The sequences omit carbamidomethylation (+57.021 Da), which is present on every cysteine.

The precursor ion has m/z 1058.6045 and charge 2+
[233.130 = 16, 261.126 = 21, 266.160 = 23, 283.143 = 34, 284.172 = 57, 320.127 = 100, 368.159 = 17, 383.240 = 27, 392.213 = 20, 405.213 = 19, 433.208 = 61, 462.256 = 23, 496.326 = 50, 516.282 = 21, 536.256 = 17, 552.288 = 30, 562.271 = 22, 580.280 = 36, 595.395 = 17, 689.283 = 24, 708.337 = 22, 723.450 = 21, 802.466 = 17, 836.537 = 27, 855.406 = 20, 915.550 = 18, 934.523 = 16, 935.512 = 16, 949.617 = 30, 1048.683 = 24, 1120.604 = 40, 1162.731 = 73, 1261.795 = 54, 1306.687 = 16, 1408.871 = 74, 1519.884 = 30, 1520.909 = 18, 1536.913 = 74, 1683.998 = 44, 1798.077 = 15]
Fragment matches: y2 +HK 284.17 | y3 +V 383.24 | y4 +L 496.33 | y5 +V 595.40 | y6 +Q 723.45 | y7 +L 836.54 | y8 +L 949.62 | y9 +V 1048.68 | y10 +N 1162.73 | y11 +V 1261.80 | y12 +F 1408.87 | y13 +Q 1536.91 | y14 +F 1684.00 | b3 +TAM[Oxidation] 320.13 | b4 +L 433.21 | b5 +F 580.28 | b6 +Q 708.34 | b7 +F 855.41 | y2-H2O 266.16 | y13-NH3 1519.88 | b5-CH4SO 516.28 | b5-H2O 562.27 | a4 405.21 | a5 552.29 | int. M[Oxidation]L-CO 233.13 | int. M[Oxidation]L 261.13 | int. M[Oxidation]LFQ 536.26 | y13-NH3 M+1 1520.91
Top hit: TAM[Oxidation]LFQFVNVLLQVLVHK
Match probability: 0.99
Modifications: oxidation on M3 | Taxon: Homo sapiens | Precursor neutral mass: 2115.194 Da | Order not shown by the fragments: T1-M3, H17-K18

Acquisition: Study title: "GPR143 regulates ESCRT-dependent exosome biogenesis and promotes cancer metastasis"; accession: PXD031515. Biological source: Homo sapiens. Mass spectrometer used: Q Exactive.